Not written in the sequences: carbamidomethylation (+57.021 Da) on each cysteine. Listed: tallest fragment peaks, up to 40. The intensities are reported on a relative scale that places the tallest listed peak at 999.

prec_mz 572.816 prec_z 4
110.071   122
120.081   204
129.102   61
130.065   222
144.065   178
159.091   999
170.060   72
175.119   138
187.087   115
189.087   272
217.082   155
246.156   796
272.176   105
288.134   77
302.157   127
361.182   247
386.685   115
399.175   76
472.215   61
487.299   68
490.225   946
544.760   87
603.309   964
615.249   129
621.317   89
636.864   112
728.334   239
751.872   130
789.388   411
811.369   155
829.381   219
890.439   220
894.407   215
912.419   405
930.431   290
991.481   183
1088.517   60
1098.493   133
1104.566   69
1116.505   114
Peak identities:
* 175.119 = y1 +R
* 246.156 = y2 +A
* 487.299 = y5 +AGI
* 272.176 = a2
* 110.071 = imm. H
* 120.081 = imm. F
* 159.091 = imm. W
Best hit: WLIHLSPGFKLDHAWAGIAR [0.60]
Further peaks fit a co-eluting peptide: DTFNHLTTWLEDAR (3+, m/z 573.61): b2 217.082, y3 361.182, y4 490.225, y5 603.309, b5 615.249, b6 728.334, y6 789.388, b7 829.381, y7 890.439, b8 930.431, y8 991.481, y9 1104.566, b9 1116.505

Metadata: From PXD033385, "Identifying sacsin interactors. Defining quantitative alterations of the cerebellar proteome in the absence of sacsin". The study covers Homo sapiens and Mus musculus. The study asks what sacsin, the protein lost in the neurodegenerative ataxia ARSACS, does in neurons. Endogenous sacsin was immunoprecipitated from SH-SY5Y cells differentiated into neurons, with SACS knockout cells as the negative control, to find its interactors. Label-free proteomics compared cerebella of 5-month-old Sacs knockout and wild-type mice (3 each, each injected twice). The digesting enzyme was trypsin. Ion dissociation was performed by HCD.